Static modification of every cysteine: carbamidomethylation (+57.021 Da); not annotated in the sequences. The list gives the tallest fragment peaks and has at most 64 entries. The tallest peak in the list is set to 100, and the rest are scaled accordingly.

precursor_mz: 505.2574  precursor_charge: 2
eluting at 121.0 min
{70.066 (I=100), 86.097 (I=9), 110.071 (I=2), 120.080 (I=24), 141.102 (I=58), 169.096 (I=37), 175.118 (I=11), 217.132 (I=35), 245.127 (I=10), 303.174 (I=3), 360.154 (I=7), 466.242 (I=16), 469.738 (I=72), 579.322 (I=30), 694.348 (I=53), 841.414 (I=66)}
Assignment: APFDLYQR (99%)
Mods: none; Share of listed intensity explained: 100%; Cleavages seen: 7 of 7; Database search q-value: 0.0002; Protein match: Chaperone protein HtpG (htpG, Q88FB9); Observed mass: 1008.500 Da
Annotation: 70.07 imm P; 86.10 imm L/I; 120.08 imm F; 141.10 a2; 169.10 b2; 175.12 y1; 217.13 PF-CO internal; 245.13 PF internal; 303.17 y2; 360.15 PFD internal; 466.24 y3; 469.74 y7++; 579.32 y4; 694.35 y5; 841.41 y6

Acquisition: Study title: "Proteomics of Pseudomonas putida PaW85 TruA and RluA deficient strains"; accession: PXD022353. The specimen is from Pseudomonas putida KT2440. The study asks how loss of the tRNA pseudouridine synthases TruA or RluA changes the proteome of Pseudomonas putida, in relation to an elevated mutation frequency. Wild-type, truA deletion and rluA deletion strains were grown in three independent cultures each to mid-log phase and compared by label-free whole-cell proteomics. Sample conditions: strain: PaW85 (KT2440 isogenic); material: whole cells; genotype: wild type; medium: M9 glucose + casamino acids; time: mid-log phase. Cleaved with trypsin. Spectrometer: LTQ Orbitrap XL.